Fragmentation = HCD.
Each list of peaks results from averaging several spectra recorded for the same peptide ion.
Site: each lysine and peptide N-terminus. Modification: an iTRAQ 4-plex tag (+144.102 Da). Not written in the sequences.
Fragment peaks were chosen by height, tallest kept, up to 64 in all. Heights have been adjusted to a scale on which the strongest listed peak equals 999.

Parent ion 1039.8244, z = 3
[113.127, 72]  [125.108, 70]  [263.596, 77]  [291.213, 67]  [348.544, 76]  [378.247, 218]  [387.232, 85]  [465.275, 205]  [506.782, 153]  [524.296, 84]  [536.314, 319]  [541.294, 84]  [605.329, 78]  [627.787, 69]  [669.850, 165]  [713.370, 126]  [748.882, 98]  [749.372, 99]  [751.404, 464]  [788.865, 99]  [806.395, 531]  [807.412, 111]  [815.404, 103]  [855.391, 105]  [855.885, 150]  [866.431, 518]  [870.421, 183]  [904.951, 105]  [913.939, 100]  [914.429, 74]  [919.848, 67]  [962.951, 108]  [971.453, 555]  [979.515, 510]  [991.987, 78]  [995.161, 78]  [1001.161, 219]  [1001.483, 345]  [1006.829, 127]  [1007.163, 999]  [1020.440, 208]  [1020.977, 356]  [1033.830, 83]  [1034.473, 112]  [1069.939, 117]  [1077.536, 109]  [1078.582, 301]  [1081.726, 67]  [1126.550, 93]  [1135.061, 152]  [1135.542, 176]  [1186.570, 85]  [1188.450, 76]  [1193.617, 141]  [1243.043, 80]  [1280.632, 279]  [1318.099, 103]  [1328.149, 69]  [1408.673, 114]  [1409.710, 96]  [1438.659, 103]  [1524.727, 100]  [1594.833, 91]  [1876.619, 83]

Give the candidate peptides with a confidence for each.
LEHSKES[Phospho]QESADQSDVIDSQASSK - 85% / LEHS[Phospho]KESQESADQSDVIDSQASSK - 15%

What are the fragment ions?
y1 = 291.213; y2 = 378.247; b2 = 387.232; y3 = 465.275; b6++ = 506.782; b3 = 524.296; y4 = 536.314; b7-H3PO4++ = 541.294; b8-H3PO4++ = 605.329; b9-H3PO4++ = 669.850; b10-H3PO4++ = 713.370; b11-H3PO4++ = 748.882; b11-H3PO4++ 13C = 749.372; y6 = 751.404; b11-H2O++ = 788.865; b12-H3PO4++ = 806.395; b12++ = 855.391; b12++ 13C = 855.885; y7 = 866.431; b13-H3PO4++ = 870.421; b14-H3PO4++ = 913.939; b14-H3PO4++ 13C = 914.429; b14++ = 962.951; b15-H3PO4++ = 971.453; y8 = 979.515; p-H3PO4+++ = 1007.163; b15++ = 1020.440; b16-H3PO4++ = 1020.977; p-H2O+++ = 1033.830; b16++ = 1069.939; b17-H3PO4++ = 1077.536; y9 = 1078.582; b17++ = 1126.550; b18-H3PO4++ = 1135.061; y10 = 1193.617; y11 = 1280.632; b21-H2O++ = 1318.099; y12 = 1408.673